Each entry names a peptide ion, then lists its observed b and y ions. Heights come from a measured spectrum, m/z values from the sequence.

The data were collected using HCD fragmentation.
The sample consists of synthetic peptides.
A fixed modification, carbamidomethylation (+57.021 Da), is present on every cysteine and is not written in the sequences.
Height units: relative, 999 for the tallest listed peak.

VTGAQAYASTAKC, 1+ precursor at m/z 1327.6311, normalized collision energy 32
179.048 97 y1
201.123 125 b2
258.145 117 b3
307.143 999 y2
329.182 312 b4
378.181 366 y3
457.241 397 b5
479.228 331 y4
528.278 749 b6
566.260 943 y5
637.297 823 y6
691.341 517 b7
762.378 472 b8
800.361 678 y7
849.410 74 b9
871.398 395 y8
950.458 69 b10
999.456 138 y9
1070.494 57 y10
1127.515 229 y11
1228.563 79 y12

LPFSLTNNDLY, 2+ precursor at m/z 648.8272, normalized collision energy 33
182.081 729 y1
211.144 70 b2
295.165 102 y2
358.213 48 b3
445.245 117 b4
558.329 169 b5
659.376 109 b6
773.419 147 b7
887.462 87 b8
1002.489 999 b9
1115.573 81 b10

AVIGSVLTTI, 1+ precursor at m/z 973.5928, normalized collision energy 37
171.113 999 b2
233.150 219 y2
284.197 456 b3
341.218 404 b4
428.250 501 b5

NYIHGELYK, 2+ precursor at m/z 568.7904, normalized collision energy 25
147.113 193 y1
278.114 710 b2
310.176 120 y2
373.695 149 y6^2
391.198 369 b3
414.206 10 b7^2
423.260 80 y3
430.237 418 y7^2
495.738 5 b8^2
511.769 279 y8^2
528.257 160 b4
552.303 24 y4
585.278 19 b5
609.324 462 y5
714.321 78 b6
746.383 999 y6
827.405 140 b7
859.467 631 y7
990.468 132 b8
1022.531 17 y8

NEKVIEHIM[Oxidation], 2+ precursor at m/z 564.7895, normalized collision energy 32
166.053 498 y1
244.093 346 b2
279.137 487 y2
372.188 109 b3
416.196 432 y3
425.725 677 b7^2
443.247 468 y7^2
471.256 348 b4
482.267 92 b8^2
507.768 153 y8^2
545.239 347 y4
584.340 79 b5
658.323 793 y5
713.383 237 b6
757.391 999 y6
850.442 410 b7
885.486 439 y7
963.526 73 b8
1014.529 43 y8

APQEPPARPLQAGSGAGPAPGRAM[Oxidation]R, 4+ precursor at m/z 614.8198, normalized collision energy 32
169.097 60 b2
175.119 20 y1
297.156 28 b3
426.198 125 b4
436.232 5 y8^2
464.743 12 y9^2
523.251 4 b5
528.772 11 y11^2
572.288 6 y12^2
600.799 21 y13^2
606.314 39 y5
636.317 24 y14^2
645.343 94 y20^3
677.694 999 y21^3
700.347 16 y15^2
720.708 203 y22^3
763.394 164 y23^3
774.404 9 y7
795.745 17 y24^3
805.415 21 y17^2

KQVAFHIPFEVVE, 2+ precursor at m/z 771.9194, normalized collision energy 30
148.060 94 y1
247.129 310 y2
257.161 29 b2
346.197 21 y3
412.742 48 b7^2
427.266 31 b4
461.269 33 b8^2
475.240 22 y4
534.803 89 b9^2
574.335 58 b5
599.324 919 b10^2
622.308 5 y5
648.859 999 b11^2
698.393 283 b12^2
711.394 136 b6
719.361 216 y6
824.478 712 b7
832.445 36 y7
921.531 14 b8
969.504 25 y8
1068.599 30 b9
1116.572 13 y9
1187.609 19 y10
1197.641 115 b10
1286.678 30 y11
1296.710 121 b11
1395.778 5 b12
1414.737 7 y12